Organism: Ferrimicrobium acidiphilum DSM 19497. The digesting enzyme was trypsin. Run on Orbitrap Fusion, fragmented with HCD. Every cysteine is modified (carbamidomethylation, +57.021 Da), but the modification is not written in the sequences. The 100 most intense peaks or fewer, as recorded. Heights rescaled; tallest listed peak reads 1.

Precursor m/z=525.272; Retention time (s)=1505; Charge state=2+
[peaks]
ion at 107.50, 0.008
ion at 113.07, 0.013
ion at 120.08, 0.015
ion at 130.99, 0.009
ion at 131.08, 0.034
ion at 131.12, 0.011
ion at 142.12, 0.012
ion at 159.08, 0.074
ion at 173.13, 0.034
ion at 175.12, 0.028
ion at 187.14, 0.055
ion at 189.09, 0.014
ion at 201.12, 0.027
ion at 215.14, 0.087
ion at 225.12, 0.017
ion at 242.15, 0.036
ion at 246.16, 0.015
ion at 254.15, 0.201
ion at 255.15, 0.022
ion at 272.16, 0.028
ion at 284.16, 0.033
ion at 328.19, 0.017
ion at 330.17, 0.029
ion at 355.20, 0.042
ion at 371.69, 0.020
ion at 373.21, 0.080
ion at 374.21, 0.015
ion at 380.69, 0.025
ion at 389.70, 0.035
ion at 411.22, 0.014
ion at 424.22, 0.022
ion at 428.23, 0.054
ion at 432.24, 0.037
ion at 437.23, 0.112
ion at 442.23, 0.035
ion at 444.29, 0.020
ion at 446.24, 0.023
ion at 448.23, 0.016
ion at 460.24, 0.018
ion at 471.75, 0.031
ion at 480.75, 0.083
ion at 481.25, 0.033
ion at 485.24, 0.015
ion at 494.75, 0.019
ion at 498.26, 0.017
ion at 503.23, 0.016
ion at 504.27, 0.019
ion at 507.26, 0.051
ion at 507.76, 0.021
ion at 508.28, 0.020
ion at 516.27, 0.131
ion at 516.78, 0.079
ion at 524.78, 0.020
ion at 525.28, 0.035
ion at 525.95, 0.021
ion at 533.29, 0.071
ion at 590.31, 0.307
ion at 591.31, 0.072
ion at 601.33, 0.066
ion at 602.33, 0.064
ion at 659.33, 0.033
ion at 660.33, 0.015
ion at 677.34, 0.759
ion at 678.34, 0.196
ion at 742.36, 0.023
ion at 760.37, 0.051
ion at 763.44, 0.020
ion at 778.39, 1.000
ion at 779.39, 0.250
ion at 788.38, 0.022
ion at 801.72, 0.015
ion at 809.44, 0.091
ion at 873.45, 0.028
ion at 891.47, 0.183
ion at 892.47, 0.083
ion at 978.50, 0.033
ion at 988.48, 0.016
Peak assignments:
- y1 +R, 175.12
- y2 +A, 246.16
- y3 +W, 432.24
- y4 +T, 533.29
- y5 +G, 590.31
- y6 +S, 677.34
- y7 +T, 778.39
- y7²⁺, 389.70
- y8 +L, 891.47
- y8²⁺, 446.24
- y9 +S, 978.50
- b2 +AS, 159.08
- b3 +L, 272.16
- b4 +T, 373.21
- b5 +S, 460.24
- y6-H2O, 659.33
- y6-H2O²⁺, 330.17
- y7-H2O, 760.37
- y7-H2O²⁺, 380.69
- y8-H2O²⁺, 437.23
- y9-H2O²⁺, 480.75
- b3-H2O, 254.15
- b4-H2O, 355.20
- b5-H2O, 442.23
- a2, 131.08
- parent-H2O²⁺, 516.27
- internal-SL-CO, 173.13
- internal-LT-CO, 187.14
- internal-TS, 189.09
- internal-SL, 201.12
- internal-LT, 215.14
- b3-H2O isotope, 255.15
- b4 isotope, 374.21
- y9-H2O²⁺ isotope, 481.25
- parent-H2O²⁺ isotope, 516.78
- y5 isotope, 591.31
- y6 isotope, 678.34
- y7 isotope, 779.39
- y8 isotope, 892.47
Sequences that fit: {"ASLTSGTWAR": 0.99}
PTMs: none
Bonds covered: 9 of 9
Protein match: D-3-phosphoglycerate dehydrogenase (serA, A0A0D8FW32)
Organism: Ferrimicrobium acidiphilum
Measured neutral mass: 1048.529 Da
Peptide ends: one end was not made by the enzyme
Stretches of unproven order: none